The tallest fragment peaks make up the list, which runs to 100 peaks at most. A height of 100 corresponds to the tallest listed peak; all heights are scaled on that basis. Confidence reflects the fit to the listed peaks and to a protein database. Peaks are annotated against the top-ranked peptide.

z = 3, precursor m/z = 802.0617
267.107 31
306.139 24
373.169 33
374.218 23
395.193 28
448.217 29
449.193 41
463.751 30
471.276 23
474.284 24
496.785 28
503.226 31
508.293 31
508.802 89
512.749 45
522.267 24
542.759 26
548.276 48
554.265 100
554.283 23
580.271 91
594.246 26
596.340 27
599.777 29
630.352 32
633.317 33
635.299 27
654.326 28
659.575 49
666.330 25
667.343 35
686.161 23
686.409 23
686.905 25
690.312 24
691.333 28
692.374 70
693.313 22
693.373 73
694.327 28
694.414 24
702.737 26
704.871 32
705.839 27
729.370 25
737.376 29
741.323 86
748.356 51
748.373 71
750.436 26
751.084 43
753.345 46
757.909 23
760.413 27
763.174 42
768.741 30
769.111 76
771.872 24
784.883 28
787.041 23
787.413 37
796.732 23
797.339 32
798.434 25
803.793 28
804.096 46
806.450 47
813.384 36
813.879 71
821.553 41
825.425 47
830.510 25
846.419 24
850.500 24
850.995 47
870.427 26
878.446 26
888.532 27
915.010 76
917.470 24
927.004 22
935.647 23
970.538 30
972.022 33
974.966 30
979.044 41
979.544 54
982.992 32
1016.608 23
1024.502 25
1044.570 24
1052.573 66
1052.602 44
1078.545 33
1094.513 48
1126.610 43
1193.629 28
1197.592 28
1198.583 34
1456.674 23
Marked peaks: no assignments
Putative peptide: no confident match

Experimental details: Source species: Homo sapiens. Recorded for this sample: material: esophagogastric junction tissue. Peptides were generated by digestion with trypsin. The spectra were recorded on autoflex.